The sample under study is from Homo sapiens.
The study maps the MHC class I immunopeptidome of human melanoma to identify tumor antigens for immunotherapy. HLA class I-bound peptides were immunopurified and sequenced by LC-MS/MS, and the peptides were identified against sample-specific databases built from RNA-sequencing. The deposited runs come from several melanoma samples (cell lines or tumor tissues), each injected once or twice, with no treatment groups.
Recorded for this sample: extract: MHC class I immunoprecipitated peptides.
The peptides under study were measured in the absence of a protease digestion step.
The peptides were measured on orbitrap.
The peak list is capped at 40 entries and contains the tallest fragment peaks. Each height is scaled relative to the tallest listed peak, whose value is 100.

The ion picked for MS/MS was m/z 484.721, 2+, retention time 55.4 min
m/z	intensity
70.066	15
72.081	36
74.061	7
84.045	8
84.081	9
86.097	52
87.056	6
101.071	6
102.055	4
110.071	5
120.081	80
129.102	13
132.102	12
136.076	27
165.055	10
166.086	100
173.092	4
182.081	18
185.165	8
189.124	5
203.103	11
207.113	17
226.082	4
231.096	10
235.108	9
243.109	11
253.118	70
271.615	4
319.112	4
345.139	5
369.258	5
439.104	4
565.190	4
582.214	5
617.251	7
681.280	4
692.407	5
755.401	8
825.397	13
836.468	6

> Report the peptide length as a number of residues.
The peptide is 9 residues long.

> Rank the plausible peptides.
TENQSGVSF
Est. probability: 99%

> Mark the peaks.
* 72.081 = immonium V
* 74.061 = a1+
* 84.045 = immonium E-H2O
* 87.056 = immonium N
* 101.071 = immonium Q
* 102.055 = immonium E
* 120.081 = immonium F
* 166.086 = y1+
* 203.103 = a2+
* 231.096 = b2+
* 235.108 = y2-H2O+
* 243.109 = internal NQ
* 253.118 = y2+
* 345.139 = b3+
* 617.251 = b6+

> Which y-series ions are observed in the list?
y1 and y2.

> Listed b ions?
b2, b3 and b6.

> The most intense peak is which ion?
At m/z 166.086 the ion is y1+, which denotes the last residue (F), charge 1+.

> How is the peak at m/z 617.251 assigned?
m/z 617.251 is assigned as b6+, that is, the first 6 residues (TENQSG), charge 1+.